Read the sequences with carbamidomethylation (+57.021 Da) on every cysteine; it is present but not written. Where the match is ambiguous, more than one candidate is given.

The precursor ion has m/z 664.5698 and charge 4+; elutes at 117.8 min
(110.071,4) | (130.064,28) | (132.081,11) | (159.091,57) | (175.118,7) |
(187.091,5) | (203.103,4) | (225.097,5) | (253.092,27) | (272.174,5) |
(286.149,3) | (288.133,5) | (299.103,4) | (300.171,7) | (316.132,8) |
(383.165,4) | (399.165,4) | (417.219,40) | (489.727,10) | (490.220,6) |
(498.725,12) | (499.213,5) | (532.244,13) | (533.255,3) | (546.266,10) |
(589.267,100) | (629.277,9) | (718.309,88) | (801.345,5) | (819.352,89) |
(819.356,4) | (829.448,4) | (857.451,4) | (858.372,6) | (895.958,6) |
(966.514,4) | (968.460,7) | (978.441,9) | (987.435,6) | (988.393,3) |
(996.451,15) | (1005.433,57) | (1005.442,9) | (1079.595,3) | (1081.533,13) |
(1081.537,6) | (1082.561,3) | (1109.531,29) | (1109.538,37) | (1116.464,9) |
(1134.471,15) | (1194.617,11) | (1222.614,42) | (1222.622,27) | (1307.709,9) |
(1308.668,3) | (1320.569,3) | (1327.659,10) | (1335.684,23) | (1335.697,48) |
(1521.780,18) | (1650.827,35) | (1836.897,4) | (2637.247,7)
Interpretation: DHGGVRDGTTLILWEWTEGDNQR
Match confidence: 99%
Elemental formula: C114H171N35O39
Intensity explained: 63%
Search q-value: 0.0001
Residues whose order the peaks leave open: D1-H2, G3-T10, N21-Q22
Peak assignments:
(110.071,4) [imm(H)] | (130.064,28) [?] | (132.081,11) [?] | (159.091,57) [imm(W)] | (175.118,7) [y1] |
(187.091,5) [?] | (203.103,4) [TT internal] | (225.097,5) [a2] | (253.092,27) [b2] | (272.174,5) [LW-28 internal] |
(286.149,3) [y2-17] | (288.133,5) [WT internal] | (299.103,4) [?] | (300.171,7) [LW internal] | (316.132,8) [?] |
(383.165,4) [?] | (399.165,4) [?] | (417.219,40) [y3] | (489.727,10) [b10-18^2] | (490.220,6) [?] |
(498.725,12) [b10^2] | (499.213,5) [?] | (532.244,13) [y4] | (533.255,3) [?] | (546.266,10) [b11-18^2] |
(589.267,100) [y5] | (629.277,9) [?] | (718.309,88) [y6] | (801.345,5) [y7-18] | (819.352,89) [?] |
(819.356,4) [y7] | (829.448,4) [?] | (857.451,4) [?] | (858.372,6) [?] | (895.958,6) [?] |
(966.514,4) [?] | (968.460,7) [?] | (978.441,9) [b10-18] | (987.435,6) [?] | (988.393,3) [?] |
(996.451,15) [b10] | (1005.433,57) [?] | (1005.442,9) [y8] | (1079.595,3) [?] | (1081.533,13) [a11] |
(1081.537,6) [?] | (1082.561,3) [?] | (1109.531,29) [b11] | (1109.538,37) [?] | (1116.464,9) [y9-18] |
(1134.471,15) [y9] | (1194.617,11) [a12] | (1222.614,42) [b12] | (1222.622,27) [?] | (1307.709,9) [a13] |
(1308.668,3) [?] | (1320.569,3) [?] | (1327.659,10) [?] | (1335.684,23) [?] | (1335.697,48) [b13] |
(1521.780,18) [b14] | (1650.827,35) [b15] | (1836.897,4) [b16] | (2637.247,7) [?]

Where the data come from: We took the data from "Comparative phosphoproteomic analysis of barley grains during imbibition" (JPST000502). Cleaved with trypsin. Instrument: TripleTOF 5600.